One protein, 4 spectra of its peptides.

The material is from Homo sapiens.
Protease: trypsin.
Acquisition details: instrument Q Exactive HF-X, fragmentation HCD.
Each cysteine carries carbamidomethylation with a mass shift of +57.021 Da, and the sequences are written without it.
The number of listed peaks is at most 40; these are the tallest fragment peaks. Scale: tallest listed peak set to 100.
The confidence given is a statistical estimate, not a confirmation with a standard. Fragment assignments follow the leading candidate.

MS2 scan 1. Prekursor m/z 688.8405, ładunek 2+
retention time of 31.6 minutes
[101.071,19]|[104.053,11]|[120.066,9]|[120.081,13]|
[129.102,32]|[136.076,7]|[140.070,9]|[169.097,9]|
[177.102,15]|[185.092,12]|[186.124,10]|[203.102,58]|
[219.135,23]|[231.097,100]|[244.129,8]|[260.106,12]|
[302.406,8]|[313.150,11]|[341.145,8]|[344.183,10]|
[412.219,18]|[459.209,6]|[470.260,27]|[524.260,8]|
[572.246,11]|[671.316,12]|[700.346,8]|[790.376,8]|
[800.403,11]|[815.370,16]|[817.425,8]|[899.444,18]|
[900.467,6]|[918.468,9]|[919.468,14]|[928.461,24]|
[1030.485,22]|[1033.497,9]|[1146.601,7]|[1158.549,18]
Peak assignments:
ion	m/z
y1	120.066
y2	219.135
y7	790.376
y8	918.468
y9	1033.497
y10	1146.601
b2	231.097
b3	344.183
b4	459.209
b8	899.444
b9	1030.485
b10	1158.549
y8-18	900.467
a2	203.102
internal PS	185.092
internal DK	244.129
internal QM	260.106
internal PSQ	313.150
internal PSQMQ	572.246
internal PSQMQV	671.316
imm. Q	101.071
imm. M	104.053
Proposed peptide: TEIDKPSQMQVT, probability 99%

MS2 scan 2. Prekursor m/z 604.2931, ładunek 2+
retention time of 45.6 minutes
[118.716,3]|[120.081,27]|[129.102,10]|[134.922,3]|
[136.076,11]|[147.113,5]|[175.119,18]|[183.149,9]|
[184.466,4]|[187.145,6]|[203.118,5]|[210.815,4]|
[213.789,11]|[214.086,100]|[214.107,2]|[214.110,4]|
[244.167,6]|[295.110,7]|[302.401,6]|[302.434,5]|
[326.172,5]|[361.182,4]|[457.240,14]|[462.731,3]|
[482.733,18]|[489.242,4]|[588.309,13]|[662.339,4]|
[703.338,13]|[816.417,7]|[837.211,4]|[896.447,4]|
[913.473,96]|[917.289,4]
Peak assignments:
ion	m/z
y1	175.119
y3	361.182
y4	489.242
y5	588.309
y6	703.338
y7	816.417
y8	913.473
y8(2+)	457.240
b2	295.110
y8-17	896.447
internal PLD	326.172
imm. F	120.081
Proposed peptide: FM(+15.99)PLDVQADR, probability 99%

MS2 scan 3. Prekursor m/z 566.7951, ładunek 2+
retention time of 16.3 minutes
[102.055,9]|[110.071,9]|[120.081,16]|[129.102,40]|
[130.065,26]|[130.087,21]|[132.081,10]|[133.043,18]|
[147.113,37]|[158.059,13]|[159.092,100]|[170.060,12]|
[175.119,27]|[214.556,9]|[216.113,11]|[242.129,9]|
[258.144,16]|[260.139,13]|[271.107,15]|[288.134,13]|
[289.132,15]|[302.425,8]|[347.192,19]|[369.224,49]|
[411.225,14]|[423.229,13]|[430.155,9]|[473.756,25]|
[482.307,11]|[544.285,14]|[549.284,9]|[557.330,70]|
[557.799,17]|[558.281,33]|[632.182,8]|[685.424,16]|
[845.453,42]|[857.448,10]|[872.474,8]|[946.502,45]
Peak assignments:
ion	m/z
y1	147.113
y3	347.192
y5	557.330
y6	685.424
y7	845.453
y7(2+)	423.229
y8	946.502
y8(2+)	473.756
b2	288.134
y1-18	129.102
y1-17	130.087
y2-18	258.144
b3-18	430.155
a2	260.139
precursor-17(2+)	558.281
internal CK	289.132
internal PIAE	411.225
imm. E	102.055
imm. C(cam)	133.043
imm. W	159.092
Proposed peptide: WTCKPIAEK, probability 99%

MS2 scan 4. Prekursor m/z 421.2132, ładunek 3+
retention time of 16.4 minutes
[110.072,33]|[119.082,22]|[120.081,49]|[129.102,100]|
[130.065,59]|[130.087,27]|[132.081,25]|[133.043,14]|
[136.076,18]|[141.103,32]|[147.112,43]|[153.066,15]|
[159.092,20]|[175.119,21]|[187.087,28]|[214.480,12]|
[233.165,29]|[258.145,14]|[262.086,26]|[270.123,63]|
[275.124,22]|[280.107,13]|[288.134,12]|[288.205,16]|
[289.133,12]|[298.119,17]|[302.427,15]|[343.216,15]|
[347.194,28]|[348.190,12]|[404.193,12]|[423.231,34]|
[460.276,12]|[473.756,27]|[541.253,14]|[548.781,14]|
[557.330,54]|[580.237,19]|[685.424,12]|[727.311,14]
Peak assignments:
ion	m/z
y1	147.112
y3	347.194
y4	460.276
y5	557.330
y6	685.424
y6(2+)	343.216
y7(2+)	423.231
y8(2+)	473.756
y1-18	129.102
y1-17	130.087
y2-18	258.145
b2-18	298.119
a2	288.134
imm. C(cam)	133.043
imm. W	159.092
Proposed peptide: EWTCKPIAEK, probability 99%

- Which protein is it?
  Fibronectin (FN1, P02751).